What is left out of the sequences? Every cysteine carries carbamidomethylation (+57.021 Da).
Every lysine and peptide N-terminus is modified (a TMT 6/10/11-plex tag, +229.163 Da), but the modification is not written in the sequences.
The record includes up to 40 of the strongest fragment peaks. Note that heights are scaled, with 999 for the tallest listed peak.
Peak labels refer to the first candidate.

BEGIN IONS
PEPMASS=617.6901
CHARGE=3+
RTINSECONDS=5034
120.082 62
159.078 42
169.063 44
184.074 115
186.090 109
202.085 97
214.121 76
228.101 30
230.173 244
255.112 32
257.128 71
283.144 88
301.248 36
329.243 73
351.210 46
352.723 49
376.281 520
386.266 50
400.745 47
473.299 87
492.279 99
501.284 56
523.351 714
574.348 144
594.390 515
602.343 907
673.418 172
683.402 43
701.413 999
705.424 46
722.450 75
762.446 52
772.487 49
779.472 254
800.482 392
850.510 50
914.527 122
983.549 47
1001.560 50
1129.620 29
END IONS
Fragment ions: 376.28 y1, 523.35 y2, 594.39 y3, 722.45 y4, 779.47 y5, 850.51 y6, 329.24 b1, 386.27 b2, 473.30 b3, 602.34 b4, 701.41 b5, 800.48 b6, 914.53 b7, 1001.56 b8, 1129.62 b10, 705.42 y4-NH3, 762.45 y5-NH3, 683.40 b5-H2O, 983.55 b8-H2O, 301.25 a1, 574.35 a4, 673.42 a5, 772.49 a6, 159.08 int. SA, 184.07 int. NS-H2O, 186.09 int. GQ, 202.09 int. NS, 214.12 int. VN, 257.13 int. AGQ, 120.08 F immonium, 230.17 intact tag
Leading candidate: VGSEVVNSAGQAFK
Conf.: 99%
PTMs: only the fixed ones; Formula: C76[13C]8H137N19[15N]2O25; Error: +9.8 ppm; Intensity explained: 93%; Cleavages seen: 13 of 13; Protein's organism: Desulfitobacterium hafniense

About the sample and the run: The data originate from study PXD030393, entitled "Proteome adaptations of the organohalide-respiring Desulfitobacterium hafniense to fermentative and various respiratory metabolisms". Sample from Desulfitobacterium hafniense DCB-2. The protease here was trypsin. Fragment spectra were generated by HCD and measured on Orbitrap Fusion Lumos.